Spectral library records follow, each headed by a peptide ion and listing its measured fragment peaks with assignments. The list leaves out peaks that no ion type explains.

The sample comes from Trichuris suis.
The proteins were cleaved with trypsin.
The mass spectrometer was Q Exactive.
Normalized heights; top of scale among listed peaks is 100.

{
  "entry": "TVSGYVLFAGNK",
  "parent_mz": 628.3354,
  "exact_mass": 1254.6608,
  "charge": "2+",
  "MZ": [120.081,129.102,136.076,147.113,173.129,201.123,261.158,270.145,308.125,318.177,389.216,407.193,536.283,649.366,748.438,1055.552],
  "abundance": [11,22,22,9,100,20,6,8,9,7,11,6,13,13,7,14],
  "ion": ["immonium F","y1-H2O","immonium Y","y1","a2","b2","y2","b3-H2O","int SGY","y3","y4","int VSGY","y5","y6","y7","y10"]
}
Confidence in the match: 99%

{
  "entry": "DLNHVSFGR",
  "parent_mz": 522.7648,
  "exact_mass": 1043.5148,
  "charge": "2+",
  "MZ": [86.097,87.056,110.072,120.081,175.119,201.124,209.140,229.118,237.135,252.109,351.687,379.210,400.196,408.708,452.224,466.241,480.218,565.309,685.340,702.369,816.410],
  "abundance": [76,11,100,43,23,61,21,12,38,13,24,10,13,10,12,75,12,66,11,23,19],
  "ion": ["immonium L/I","immonium N","immonium H","immonium F","y1","a2","int HV-CO","b2","int HV","int NH","y6^2+","y3","y7-NH3^2+","y7^2+","a4","y4","b4","y5","y6-NH3","y6","y7"]
}
Confidence in the match: 99%

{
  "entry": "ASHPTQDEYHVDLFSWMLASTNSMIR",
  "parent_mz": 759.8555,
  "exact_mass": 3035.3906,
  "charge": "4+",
  "MZ": [245.132,278.124,288.203,296.136,506.277,583.747,620.318,633.281,690.796,721.366,738.331,747.335,772.378,808.397,820.871,855.380,864.390,879.436,948.425,957.437,992.519,1022.952],
  "abundance": [9,17,9,40,17,16,36,14,60,29,9,39,10,100,25,66,37,89,17,14,48,10],
  "ion": ["y4-NH3^2+","b3-H2O","y2","b3","y4","b10^2+","y5","b11^2+","b12^2+","y6","b13-H2O^2+","b13^2+","y13^2+","y7","b14^2+","b15-H2O^2+","b15^2+","y8","b16-H2O^2+","b16^2+","y9","b17^2+"]
}
Confidence in the match: 99%